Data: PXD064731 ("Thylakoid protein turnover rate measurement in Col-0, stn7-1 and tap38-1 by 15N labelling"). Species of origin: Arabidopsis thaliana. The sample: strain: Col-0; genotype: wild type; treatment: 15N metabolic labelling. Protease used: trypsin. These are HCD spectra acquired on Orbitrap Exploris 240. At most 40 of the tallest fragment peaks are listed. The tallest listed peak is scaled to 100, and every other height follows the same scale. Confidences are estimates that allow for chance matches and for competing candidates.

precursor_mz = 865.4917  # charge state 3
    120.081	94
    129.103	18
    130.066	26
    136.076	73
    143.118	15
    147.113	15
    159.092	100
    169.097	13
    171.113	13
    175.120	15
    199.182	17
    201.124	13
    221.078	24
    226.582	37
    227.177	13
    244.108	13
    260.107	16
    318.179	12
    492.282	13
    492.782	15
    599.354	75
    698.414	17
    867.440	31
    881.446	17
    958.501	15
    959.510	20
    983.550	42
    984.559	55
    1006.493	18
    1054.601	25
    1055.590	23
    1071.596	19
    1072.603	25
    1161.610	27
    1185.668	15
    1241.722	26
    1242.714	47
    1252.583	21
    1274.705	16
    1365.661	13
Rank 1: RDLNVVGFGLIGWLAPSSIPAINGK [good, 90%]
Modified residues: none; Calculated mass: 2593.4380 Da; Error: +5.9 ppm; Share of listed intensity explained: 45%; Backbone bonds with an ion: 8 of 24; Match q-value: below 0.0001; Measured neutral mass: 2593.453 Da; Order not fixed by the main ion series: R1-G9, I11-G12, W13-L14, P16-I19, P20-I22, N23-G24
Interpreted peaks:
mz,ion
120.081,immonium F
129.103,y1-18
147.113,y1
159.092,immonium W
318.179,y3
492.282,y10(2+)
492.782,y10(2+)+i
599.354,y6
958.501,b9
983.550,y10
1054.601,y11
1071.596,b10
1072.603,b10+i
1241.722,b12